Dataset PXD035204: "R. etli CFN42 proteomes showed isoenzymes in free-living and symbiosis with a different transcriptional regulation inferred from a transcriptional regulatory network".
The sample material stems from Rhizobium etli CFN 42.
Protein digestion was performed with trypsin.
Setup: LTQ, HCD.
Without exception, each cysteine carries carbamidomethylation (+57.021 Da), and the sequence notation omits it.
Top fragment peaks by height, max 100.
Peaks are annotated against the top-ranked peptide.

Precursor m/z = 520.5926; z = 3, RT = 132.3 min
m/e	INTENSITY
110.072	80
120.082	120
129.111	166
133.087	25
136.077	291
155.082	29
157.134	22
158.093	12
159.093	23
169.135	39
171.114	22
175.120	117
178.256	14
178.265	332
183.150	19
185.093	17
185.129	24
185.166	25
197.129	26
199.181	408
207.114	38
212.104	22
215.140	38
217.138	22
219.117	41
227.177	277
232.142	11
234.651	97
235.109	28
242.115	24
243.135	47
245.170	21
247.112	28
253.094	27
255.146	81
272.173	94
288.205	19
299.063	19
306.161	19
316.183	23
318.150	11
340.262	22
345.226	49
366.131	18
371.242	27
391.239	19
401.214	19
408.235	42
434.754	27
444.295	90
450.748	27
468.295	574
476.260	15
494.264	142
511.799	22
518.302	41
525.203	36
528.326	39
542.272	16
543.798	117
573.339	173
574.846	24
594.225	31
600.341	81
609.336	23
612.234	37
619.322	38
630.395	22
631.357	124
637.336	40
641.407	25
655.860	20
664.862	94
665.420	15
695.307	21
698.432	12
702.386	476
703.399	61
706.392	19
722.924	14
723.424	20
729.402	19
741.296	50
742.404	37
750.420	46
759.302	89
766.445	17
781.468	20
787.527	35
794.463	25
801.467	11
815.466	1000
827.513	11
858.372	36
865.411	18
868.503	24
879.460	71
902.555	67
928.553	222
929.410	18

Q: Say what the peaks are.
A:
- imm F, 120.082
- imm Y, 136.077
- y1-NH3, 158.093
- y1, 175.120
- a2, 219.117
- y4^2, 234.651
- b2, 247.112
- y2-NH3, 255.146
- y2, 272.173
- y5^2, 316.183
- int YDS, 366.131
- y3, 371.242
- y4, 468.295
- b4, 525.203
- b5-H2O, 594.225
- b5, 612.234
- y5, 631.357
- b6-CH4SO, 695.307
- b6-H2O, 741.296
- b6, 759.302
- y7, 801.467
- b7, 858.372
- b8-CH4SO, 865.411
- b8, 929.410

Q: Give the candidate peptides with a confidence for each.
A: M(+15.99)VYDSFVAYPVPR
Match confidence: 99%
Apparently also in the isolation window: ILLEEVGLR/2 at m/z 521.32, with b2 227.177, y2 288.205, b3 340.262, y3 345.226, y4 444.295, y5 573.339, y7 815.466, y8 928.553